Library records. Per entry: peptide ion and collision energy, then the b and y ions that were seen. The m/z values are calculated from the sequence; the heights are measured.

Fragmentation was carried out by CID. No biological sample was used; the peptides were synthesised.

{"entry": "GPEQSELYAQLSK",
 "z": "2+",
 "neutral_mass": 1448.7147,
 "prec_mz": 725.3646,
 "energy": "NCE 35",
 "m_z": [234.145, 284.124, 347.229, 355.198, 412.183, 475.287, 476.261, 499.215, 519.777, 546.325, 583.806, 628.257, 648.328, 696.854, 709.388, 741.341, 822.472, 904.405, 951.515, 975.442, 1038.547, 1103.500, 1166.605, 1216.584, 1295.648, 1303.616],
 "ab": [117, 124, 213, 106, 199, 286, 45, 103, 4, 752, 23, 147, 29, 117, 995, 163, 721, 324, 553, 273, 999, 231, 376, 264, 122, 128],
 "ion": ["y2", "b3", "y3", "y6(2+)", "b4", "y4", "y8(2+)", "b5", "y9(2+)", "y5", "y10(2+)", "b6", "y11(2+)", "y12(2+)", "y6", "b7", "y7", "b8", "y8", "b9", "y9", "b10", "y10", "b11", "y11", "b12"]}

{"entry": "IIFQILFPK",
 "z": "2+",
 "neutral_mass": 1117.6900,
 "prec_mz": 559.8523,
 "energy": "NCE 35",
 "m_z": [227.175, 244.166, 309.205, 373.234, 374.244, 391.234, 446.768, 502.302, 503.310, 504.318, 615.386, 617.402, 728.471, 745.461, 875.539, 892.529, 972.592, 1005.613],
 "ab": [173, 169, 1, 16, 28, 999, 222, 56, 31, 100, 156, 79, 849, 78, 312, 817, 17, 16],
 "ion": ["b2", "y2", "y5(2+)", "y6(2+)", "b3", "y3", "y7(2+)", "b4", "y8(2+)", "y4", "b5", "y5", "b6", "y6", "b7", "y7", "b8", "y8"]}

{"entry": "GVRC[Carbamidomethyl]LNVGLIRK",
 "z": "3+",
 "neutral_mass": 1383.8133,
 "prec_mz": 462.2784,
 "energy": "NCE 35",
 "m_z": [147.113, 152.111, 157.097, 157.103, 237.118, 265.195, 293.660, 293.705, 303.214, 313.198, 343.240, 350.682, 400.216, 400.261, 416.298, 428.727, 473.229, 485.269, 529.382, 536.818, 541.811, 586.313, 586.404, 614.869, 619.861, 664.403, 685.472, 700.356, 799.424, 799.515, 856.446, 969.530, 1082.614],
 "ab": [16, 1, 12, 12, 4, 34, 171, 171, 46, 18, 128, 97, 210, 210, 278, 43, 18, 39, 198, 15, 11, 999, 999, 36, 114, 8, 149, 272, 86, 86, 34, 7, 1],
 "ion": ["y1", "y2(2+)", "b2", "b3(2+)", "b4(2+)", "y4(2+)", "b5(2+)", "y5(2+)", "y2", "b3", "y6(2+)", "b6(2+)", "b7(2+)", "y7(2+)", "y3", "b8(2+)", "b4", "b9(2+)", "y4", "y9(2+)", "b10(2+)", "b5", "y5", "y10(2+)", "b11(2+)", "y11(2+)", "y6", "b6", "b7", "y7", "b8", "b9", "b10"]}

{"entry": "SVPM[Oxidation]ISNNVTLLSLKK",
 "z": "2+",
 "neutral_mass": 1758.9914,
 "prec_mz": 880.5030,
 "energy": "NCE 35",
 "m_z": [275.208, 284.160, 388.292, 431.196, 451.308, 475.324, 508.329, 544.280, 565.351, 588.408, 631.312, 665.409, 701.492, 738.926, 745.355, 787.453, 802.540, 807.450, 836.987, 859.398, 901.608, 958.466, 1015.651, 1059.514, 1129.694, 1172.598, 1216.726, 1285.682, 1329.810, 1372.714, 1476.845, 1485.798, 1573.898, 1613.893],
 "ab": [4, 3, 3, 11, 5, 16, 4, 11, 12, 13, 7, 7, 13, 16, 10, 999, 32, 29, 23, 33, 14, 7, 8, 3, 16, 5, 54, 5, 28, 2, 12, 4, 11, 13],
 "ion": ["y2", "b3", "y3", "b4", "y8(2+)", "y4", "y9(2+)", "b5", "y10(2+)", "y5", "b6", "y12(2+)", "y6", "y13(2+)", "b7", "y14(2+)", "y7", "b15(2+)", "y15(2+)", "b8", "y8", "b9", "y9", "b10", "y10", "b11", "y11", "b12", "y12", "b13", "y13", "b14", "y14", "b15"]}

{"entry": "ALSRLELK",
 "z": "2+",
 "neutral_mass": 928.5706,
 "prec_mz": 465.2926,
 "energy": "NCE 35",
 "m_z": [147.113, 185.128, 260.197, 271.176, 272.160, 335.698, 373.232, 389.239, 392.240, 428.262, 429.774, 502.324, 541.346, 658.425, 670.388, 745.457, 783.472, 858.541],
 "ab": [62, 25, 456, 2, 5, 3, 17, 7, 4, 18, 42, 13, 30, 9, 999, 122, 348, 3],
 "ion": ["y1", "b2", "y2", "b5(2+)", "b3", "b6(2+)", "y6(2+)", "y3", "b7(2+)", "b4", "y7(2+)", "y4", "b5", "y5", "b6", "y6", "b7", "y7"]}

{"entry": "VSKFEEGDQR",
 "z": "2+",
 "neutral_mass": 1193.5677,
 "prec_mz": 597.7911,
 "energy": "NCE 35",
 "m_z": [175.119, 187.108, 303.178, 315.203, 367.159, 418.204, 440.693, 462.271, 475.226, 504.741, 510.735, 548.257, 591.314, 604.269, 720.356, 733.311, 777.378, 880.380, 892.405, 1008.474, 1020.463, 1095.506],
 "ab": [19, 11, 999, 83, 3, 19, 5, 216, 262, 790, 18, 340, 102, 169, 153, 511, 28, 864, 994, 54, 29, 12],
 "ion": ["y1", "b2", "y2", "b3", "y6(2+)", "y3", "y7(2+)", "b4", "y4", "y8(2+)", "b9(2+)", "y9(2+)", "b5", "y5", "b6", "y6", "b7", "y7", "b8", "y8", "b9", "y9"]}

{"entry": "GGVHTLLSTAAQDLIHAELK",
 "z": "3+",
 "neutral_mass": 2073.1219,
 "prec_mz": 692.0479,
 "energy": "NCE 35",
 "m_z": [214.119, 226.616, 260.197, 299.171, 339.700, 351.178, 355.713, 383.216, 389.239, 412.255, 433.740, 452.225, 460.277, 469.769, 504.777, 533.798, 565.309, 569.317, 597.336, 604.835, 626.320, 655.359, 678.393, 682.862, 698.875, 710.420, 739.404, 755.417, 765.425, 807.934, 811.959, 823.504, 843.452, 862.483, 866.473, 907.973, 931.013, 937.510, 938.531, 964.515, 980.547, 1008.547, 1066.589, 1136.606, 1137.626, 1208.663, 1251.633, 1309.711, 1364.717, 1396.743, 1477.801, 1509.827, 1622.911],
 "ab": [2, 3, 304, 29, 5, 109, 29, 18, 44, 59, 22, 91, 356, 164, 42, 50, 128, 234, 500, 100, 148, 88, 205, 381, 38, 360, 31, 302, 68, 259, 358, 197, 146, 671, 107, 999, 326, 143, 489, 328, 29, 174, 179, 62, 151, 50, 84, 8, 49, 12, 84, 3, 2],
 "ion": ["b3", "b5(2+)", "y2", "y5(2+)", "b7(2+)", "b4", "y6(2+)", "b8(2+)", "y3", "y7(2+)", "b9(2+)", "b5", "y4", "y8(2+)", "b11(2+)", "y9(2+)", "b6", "y10(2+)", "y5", "y11(2+)", "b13(2+)", "y12(2+)", "b7", "b14(2+)", "y13(2+)", "y6", "b15(2+)", "y14(2+)", "b8", "b16(2+)", "y15(2+)", "y7", "b17(2+)", "y16(2+)", "b9", "b18(2+)", "y17(2+)", "b10", "y8", "b19(2+)", "y18(2+)", "b11", "y9", "b12", "y10", "y11", "b13", "y12", "b14", "y13", "b15", "y14", "y15"]}